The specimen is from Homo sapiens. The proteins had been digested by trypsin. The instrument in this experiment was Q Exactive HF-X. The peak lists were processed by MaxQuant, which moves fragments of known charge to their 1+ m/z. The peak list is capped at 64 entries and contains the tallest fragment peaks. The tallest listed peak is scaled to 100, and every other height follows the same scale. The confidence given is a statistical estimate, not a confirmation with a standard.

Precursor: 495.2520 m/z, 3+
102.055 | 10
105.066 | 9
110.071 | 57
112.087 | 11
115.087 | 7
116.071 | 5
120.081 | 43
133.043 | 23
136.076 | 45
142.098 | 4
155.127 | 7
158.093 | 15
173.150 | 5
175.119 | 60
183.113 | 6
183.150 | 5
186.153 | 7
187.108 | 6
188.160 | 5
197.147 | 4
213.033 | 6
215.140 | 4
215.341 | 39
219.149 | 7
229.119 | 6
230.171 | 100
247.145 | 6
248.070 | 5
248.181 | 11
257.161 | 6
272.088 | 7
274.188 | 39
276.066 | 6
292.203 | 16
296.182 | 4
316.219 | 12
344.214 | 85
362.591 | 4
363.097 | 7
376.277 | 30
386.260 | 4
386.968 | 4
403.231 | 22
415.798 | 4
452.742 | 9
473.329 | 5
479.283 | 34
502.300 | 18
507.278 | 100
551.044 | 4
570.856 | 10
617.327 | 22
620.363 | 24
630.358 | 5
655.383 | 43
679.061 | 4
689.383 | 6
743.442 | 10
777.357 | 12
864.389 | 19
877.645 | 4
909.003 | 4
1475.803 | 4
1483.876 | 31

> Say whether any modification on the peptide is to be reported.
Yes. Present: a TMT 6/10/11-plex tag on the N-terminus and carbamidomethylation on C5.

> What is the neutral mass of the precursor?
1482.734 Da, i.e. (m/z − 1.00728) × 3.

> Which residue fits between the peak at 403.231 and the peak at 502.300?
The gap equals 99.069 and corresponds to valine (V), which has a residue mass of 99.068.

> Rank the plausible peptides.
[TMT6plex]-NYLSC[Carbamidomethyl]DVEVR, secure, 99%

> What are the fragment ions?
102.055 [imm(E)], 112.087 [imm(R-NH3)], 133.043 [imm(C(cam))], 136.076 [imm(Y)], 158.093 [y1-NH3], 175.119 [y1], 229.119 [VE internal], 230.171 [intact tag], 248.070 [SC[Carbamidomethyl] internal], 257.161 [y2-NH3], 274.188 [y2], 276.066 [C[Carbamidomethyl]D internal], 316.219 [a1], 344.214 [b1], 363.097 [SC[Carbamidomethyl]D internal], 403.231 [y3], 479.283 [a2], 502.300 [y4], 507.278 [b2], 617.327 [y5], 620.363 [b3], 689.383 [b4-H2O], 777.357 [y6], 864.389 [y7]

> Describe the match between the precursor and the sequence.
The calculated m/z equals 495.2519; accordingly, the error equals +0.1 ppm.